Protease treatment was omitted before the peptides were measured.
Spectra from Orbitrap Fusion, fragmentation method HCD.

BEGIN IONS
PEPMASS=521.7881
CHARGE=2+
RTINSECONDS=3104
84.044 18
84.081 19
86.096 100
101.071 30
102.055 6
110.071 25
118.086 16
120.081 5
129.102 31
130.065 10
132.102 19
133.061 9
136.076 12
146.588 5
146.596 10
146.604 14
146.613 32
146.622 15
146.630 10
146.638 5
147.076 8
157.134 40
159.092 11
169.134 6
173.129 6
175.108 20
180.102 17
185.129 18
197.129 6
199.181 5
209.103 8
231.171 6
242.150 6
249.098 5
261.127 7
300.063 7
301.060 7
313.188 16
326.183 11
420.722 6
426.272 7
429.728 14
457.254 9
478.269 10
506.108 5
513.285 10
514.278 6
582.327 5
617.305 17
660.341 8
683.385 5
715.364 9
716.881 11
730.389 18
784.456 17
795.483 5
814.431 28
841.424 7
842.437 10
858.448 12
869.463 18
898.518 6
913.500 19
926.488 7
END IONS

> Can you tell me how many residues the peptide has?
Residue count: 9.

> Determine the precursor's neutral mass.
Computed: 1041.562 Da. Method: (m/z − 1.00728) × 2.

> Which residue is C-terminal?
V (valine).

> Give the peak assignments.
y1	118.09
y3	326.18
y5	617.31
y6	730.39
y7	858.45
y7++	429.73
b2	185.13
b3	313.19
b4	426.27
y7-NH3	841.42
a2	157.13
imm(Q-NH3)	84.04
imm(L/I)	86.10
imm(Q)	101.07
imm(H)	110.07
imm(Y)	136.08

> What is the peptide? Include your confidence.
ALQLYQHAV, probability 99%

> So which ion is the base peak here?
It is imm(L/I) at m/z 86.096: the immonium ion of leucine or isoleucine.

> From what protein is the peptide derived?
Vacuolar protein sorting-associated protein 4B (VPS4B, O75351), residues 30 to 38.